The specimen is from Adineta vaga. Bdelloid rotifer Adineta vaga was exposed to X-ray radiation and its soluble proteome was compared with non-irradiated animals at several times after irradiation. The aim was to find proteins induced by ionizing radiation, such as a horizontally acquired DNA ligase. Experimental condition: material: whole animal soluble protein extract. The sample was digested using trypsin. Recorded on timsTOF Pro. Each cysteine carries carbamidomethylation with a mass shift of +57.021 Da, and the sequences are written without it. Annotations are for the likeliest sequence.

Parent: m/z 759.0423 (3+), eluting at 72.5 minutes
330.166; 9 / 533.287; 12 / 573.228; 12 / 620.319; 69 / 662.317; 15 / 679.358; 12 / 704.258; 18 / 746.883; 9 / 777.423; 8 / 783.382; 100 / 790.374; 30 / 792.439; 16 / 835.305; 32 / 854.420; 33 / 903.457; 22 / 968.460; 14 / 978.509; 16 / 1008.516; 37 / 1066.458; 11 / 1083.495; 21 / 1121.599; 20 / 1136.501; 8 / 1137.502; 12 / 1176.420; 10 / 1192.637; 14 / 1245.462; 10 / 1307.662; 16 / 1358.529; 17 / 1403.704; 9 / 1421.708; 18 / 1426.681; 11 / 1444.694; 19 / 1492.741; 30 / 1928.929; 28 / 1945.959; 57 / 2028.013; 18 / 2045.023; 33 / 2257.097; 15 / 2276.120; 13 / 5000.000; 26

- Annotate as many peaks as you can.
  330.166 (b3) | 533.287 (y4) | 620.319 (y5) | 679.358 (PPHLYA internal) | 746.883 (b14^2+) | 783.382 (y6) | 854.420 (y7) | 968.460 (y8) | 1008.516 (b9) | 1066.458 (y9-17) | 1083.495 (y9) | 1121.599 (b10) | 1137.502 (y10-17) | 1192.637 (b11) | 1307.662 (b12) | 1403.704 (b13-18) | 1421.708 (b13) | 1492.741 (b14) | 1928.929 (y17-17) | 1945.959 (y17) | 2028.013 (y18-17) | 2045.023 (y18)

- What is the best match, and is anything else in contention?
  {"TEVPPHLYAIADNAYSNMLR": "99%"}

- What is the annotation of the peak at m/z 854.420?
  The peak at m/z 854.420 comes from y7, that is, the last 7 residues (AYSNMLR), charge 1+.

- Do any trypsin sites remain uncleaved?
  Missed sites: 0.